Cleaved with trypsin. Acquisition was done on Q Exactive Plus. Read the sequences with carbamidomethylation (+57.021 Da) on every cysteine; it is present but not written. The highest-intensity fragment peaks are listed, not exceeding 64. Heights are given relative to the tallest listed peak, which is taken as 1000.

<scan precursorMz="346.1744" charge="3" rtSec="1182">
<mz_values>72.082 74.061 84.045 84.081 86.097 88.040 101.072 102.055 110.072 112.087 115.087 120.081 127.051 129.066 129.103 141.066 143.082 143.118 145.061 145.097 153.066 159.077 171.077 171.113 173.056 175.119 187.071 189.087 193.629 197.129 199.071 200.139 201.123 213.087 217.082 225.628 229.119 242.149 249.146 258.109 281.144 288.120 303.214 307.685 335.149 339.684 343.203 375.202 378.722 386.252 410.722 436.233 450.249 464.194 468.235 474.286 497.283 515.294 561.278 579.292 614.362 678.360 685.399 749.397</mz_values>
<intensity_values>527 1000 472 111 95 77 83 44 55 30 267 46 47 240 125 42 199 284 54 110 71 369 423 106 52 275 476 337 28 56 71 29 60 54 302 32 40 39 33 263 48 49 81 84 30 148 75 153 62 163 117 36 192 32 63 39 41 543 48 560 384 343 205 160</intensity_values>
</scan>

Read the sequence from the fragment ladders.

With a charge of 3+, the precursor at m/z 346.1744 amounts to 1035.501 Da as a neutral molecule.

y series, reading in from the C-terminus, initial value water plus a proton (19.018):
y1 175.119: +156.101 = R
y2 303.214: +128.095 = K
y3 450.249: +147.035 = M(+15.99)
y4 579.292: +129.043 = E
y5 678.360: +99.068 = V
y6 749.397: +71.037 = A
From the last y ion to the whole peptide (MH+): 287.11 = a gap that may be T + W (this step gives no order)

Take a proton (1.007) as the start and read the b series from the N-terminus:
b2 217.082: +216.075 = a gap that may be D + T, or E + S (this step gives no order)
b3 288.120: +71.038 = A

These singly charged ions give only part of the sequence: <gap 216.075>AAVEM[+15.9949]KR.

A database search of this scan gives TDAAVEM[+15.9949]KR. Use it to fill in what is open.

TD weighs 216.075, for the gap of 216.075.
The whole peptide comes to 1035.502 Da, against 1035.501 measured.

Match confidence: 99%
Peak identities: 72.082 is V immonium; 74.061 is a1; 84.045 is E-H2O immonium; 84.081 is K-NH3 immonium; 88.040 is D immonium; 102.055 is E immonium; 112.087 is R-NH3 immonium; 115.087 is internal AA-CO; 143.082 is internal AA; 143.118 is internal AV-CO; 159.077 is internal DA-CO; 171.113 is internal AV; 175.119 is y1; 187.071 is internal DA; 189.087 is a2; 193.629 is y3-CH4SO++; 199.071 is b2-H2O; 201.123 is internal VE-CO; 217.082 is b2; 225.628 is y3++; 229.119 is internal VE; 242.149 is internal AAV; 258.109 is internal DAA; 281.144 is y4-H2O++; 288.120 is b3; 303.214 is y2; 307.685 is y5-CH4SO++; 339.684 is y5++; 343.203 is y6-CH4SO++; 375.202 is y6++; 378.722 is y7-CH4SO++; 386.252 is y3-CH4SO; 410.722 is y7++; 436.233 is y8-CH4SO++; 450.249 is y3; 468.235 is y8++; 515.294 is y4-CH4SO; 561.278 is y4-H2O; 579.292 is y4; 614.362 is y5-CH4SO; 678.360 is y5; 685.399 is y6-CH4SO; 749.397 is y6